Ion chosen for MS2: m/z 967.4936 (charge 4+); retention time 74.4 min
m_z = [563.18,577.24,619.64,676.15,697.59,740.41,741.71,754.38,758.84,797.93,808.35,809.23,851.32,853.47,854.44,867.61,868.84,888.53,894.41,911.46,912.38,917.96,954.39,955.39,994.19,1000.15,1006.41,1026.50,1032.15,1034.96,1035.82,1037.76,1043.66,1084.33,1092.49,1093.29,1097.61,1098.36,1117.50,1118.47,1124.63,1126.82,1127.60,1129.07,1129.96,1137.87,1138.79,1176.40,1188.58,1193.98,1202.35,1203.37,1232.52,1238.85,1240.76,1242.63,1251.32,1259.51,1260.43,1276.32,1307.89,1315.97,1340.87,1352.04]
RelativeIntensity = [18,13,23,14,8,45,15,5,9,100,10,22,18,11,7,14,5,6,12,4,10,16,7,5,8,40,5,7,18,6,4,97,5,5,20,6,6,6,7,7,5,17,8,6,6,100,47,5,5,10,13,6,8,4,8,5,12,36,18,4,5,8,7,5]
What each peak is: 577.24: y4; 619.64: b9(2+); 676.15: b10(2+); 697.59: b4; 740.41: y5; 758.84: y12(2+); 853.47: y6; 854.44: y6+i; 867.61: b6; 911.46: y15(2+); 954.39: y7; 955.39: y7+i; 1032.15: y17(2+); 1092.49: b17(2+); 1117.50: y8; 1124.63: b8; 1137.87: y19(2+); 1176.40: b19(2+); 1188.58: y9; 1202.35: y20(2+); 1259.51: y21(2+); 1315.97: y22(2+)
Putative peptide: [TMT6plex]-QILLGIQELLNEPNIQDPAQAEAYTIYC[Carbamidomethyl]QNR, carrying a sodium ion in place of a proton (+21.982 Da) at an undetermined site
Est. probability: 90%
Competing matches: n/a
Taxon: Homo sapiens
Measured neutral mass: 3865.945 Da

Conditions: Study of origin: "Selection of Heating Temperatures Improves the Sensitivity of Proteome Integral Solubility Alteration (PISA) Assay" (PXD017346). The sample is from Homo sapiens. Protein cleavage by trypsin. Fragment spectra were generated by CID and measured on Orbitrap Fusion. Fragment masses are of low resolution, good to about 0.5 m/z.